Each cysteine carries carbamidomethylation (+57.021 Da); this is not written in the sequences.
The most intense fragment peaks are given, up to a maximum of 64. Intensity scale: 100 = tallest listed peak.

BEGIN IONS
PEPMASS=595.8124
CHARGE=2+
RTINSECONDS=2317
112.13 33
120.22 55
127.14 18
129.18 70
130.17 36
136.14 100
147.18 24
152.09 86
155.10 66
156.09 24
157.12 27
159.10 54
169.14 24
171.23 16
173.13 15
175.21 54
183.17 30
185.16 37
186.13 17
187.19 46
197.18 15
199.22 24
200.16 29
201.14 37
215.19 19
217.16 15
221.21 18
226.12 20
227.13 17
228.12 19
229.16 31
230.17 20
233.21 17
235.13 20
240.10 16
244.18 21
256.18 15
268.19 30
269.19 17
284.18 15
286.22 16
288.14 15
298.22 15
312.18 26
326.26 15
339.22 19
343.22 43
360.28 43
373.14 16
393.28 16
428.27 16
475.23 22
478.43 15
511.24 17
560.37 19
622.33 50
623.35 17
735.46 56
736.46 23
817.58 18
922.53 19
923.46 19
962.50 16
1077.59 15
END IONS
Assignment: LDNILFDQGR
Posterior probability: 99%
Chemical formula: C52H83N15O17; Monoisotopic mass: 1189.6091 Da; Matched intensity: 30%; Bonds covered: 8 of 9; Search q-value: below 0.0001; From protein: AsmA family protein YhjG (yhjG, P37645); Location: 163-172
Peaks accounted for:
- 120.22: Imm-F
- 157.12: y_1-H2O
- 175.21: y_1
- 201.14: a_2
- 215.19: y_2-NH3
- 229.16: b_2
- 326.26: b_3-NH3
- 343.22: b_3
- 360.28: y_3
- 428.27: a_4
- 475.23: y_4
- 622.33: y_5
- 623.35: y_5 iso1
- 735.46: y_6
- 736.46: y_6 iso1
- 962.50: y_8
- 1077.59: y_9

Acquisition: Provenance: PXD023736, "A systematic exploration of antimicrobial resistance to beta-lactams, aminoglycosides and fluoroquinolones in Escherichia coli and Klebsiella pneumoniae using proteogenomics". Sampled organism(s): Escherichia coli. Digestion of the proteins employed trypsin. Fragment spectra were generated by HCD and measured on Orbitrap Fusion Lumos. Low-resolution MS/MS; allow 0.5 m/z on fragment masses.